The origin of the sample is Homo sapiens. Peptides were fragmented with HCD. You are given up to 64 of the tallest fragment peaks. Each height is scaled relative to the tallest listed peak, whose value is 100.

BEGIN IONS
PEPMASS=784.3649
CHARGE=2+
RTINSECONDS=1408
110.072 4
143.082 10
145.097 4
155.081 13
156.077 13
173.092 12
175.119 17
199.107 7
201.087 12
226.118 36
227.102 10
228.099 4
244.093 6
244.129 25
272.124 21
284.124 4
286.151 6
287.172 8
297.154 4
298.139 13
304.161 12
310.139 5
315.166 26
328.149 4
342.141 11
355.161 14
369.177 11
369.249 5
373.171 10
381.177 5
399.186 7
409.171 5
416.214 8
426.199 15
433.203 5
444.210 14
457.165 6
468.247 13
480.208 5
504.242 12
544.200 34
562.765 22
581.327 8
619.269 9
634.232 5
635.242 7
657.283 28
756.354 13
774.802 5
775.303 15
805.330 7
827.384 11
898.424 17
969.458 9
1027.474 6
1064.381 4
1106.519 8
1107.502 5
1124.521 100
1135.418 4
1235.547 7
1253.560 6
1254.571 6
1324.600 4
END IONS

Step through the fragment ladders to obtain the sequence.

The precursor at m/z 784.3649 with charge 2+ has a neutral mass of 1566.715 Da.

y series, C-terminal end first, starting from the mass of water plus a proton (19.018):
y1 156.077: +137.059 = H
y? 342.141: +186.064 = a gap (could be W, or A + D, or E + G, in either order)
y? 457.165: +115.024 = maybe D
y? 544.200: +87.035 = S
y? 657.283: +113.083 = L/I
y? 756.354: +99.071 = V
y? 827.384: +71.030 = A
y? 898.424: +71.040 = A
y? 1027.474: +129.050 = E
y? 1124.521: +97.047 = P
y? 1253.560: +129.039 = E
y? 1324.600: +71.040 = A
Whole peptide (MH+) minus the last y ion: 243.12 = a gap (could be D + K, or R + S, in either order)

b ladder, read from the N-terminal end, beginning with a proton (1.007):
b2 173.092: +172.085 = a gap (could be A + T, in either order)
b3 244.129: +71.037 = A
b4 315.166: +71.037 = A
b5 444.210: +129.044 = E

Combined: [gap 172.085]AAEPEAAVLS[gap 115.024][gap 186.064]H. These steps give only the mass of each gap. Leu and Ile weigh the same, so both are written L.

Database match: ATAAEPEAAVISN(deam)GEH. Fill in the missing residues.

Gap 172.085 -> AT (172.085)
Gap 115.024 -> N(deam) (115.027)
Gap 186.064 -> GE (186.064)
The peptide's calculated mass is 1566.716 Da.

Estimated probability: 99%
Annotated peaks: y1 156.077, y3 342.141, y4 457.165, y5 544.200, y6 657.283, y7 756.354, y8 827.384, y9 898.424, y10 1027.474, y11 1124.521, y11 2+ 562.765, y12 1253.560, y13 1324.600, b2 173.092, b3 244.129, b4 315.166, b5 444.210, y11-H2O 1106.519, y11-NH3 1107.502, y12-H2O 1235.547, b2-H2O 155.081, b3-H2O 226.118, b4-H2O 297.154, b5-H2O 426.199, a2 145.097, a4 287.172, a5 416.214, int(AA) 143.082, int(EP-CO) 199.107, int(AE) 201.087, int(EP) 227.102, int(AAE) 272.124, int(AEP) 298.139, int(AAEP) 369.177, int(TAAE) 373.171, int(PEAAV) 468.247, int(PEAAVI) 581.327, immonium H 110.072, y12 isotope 1254.571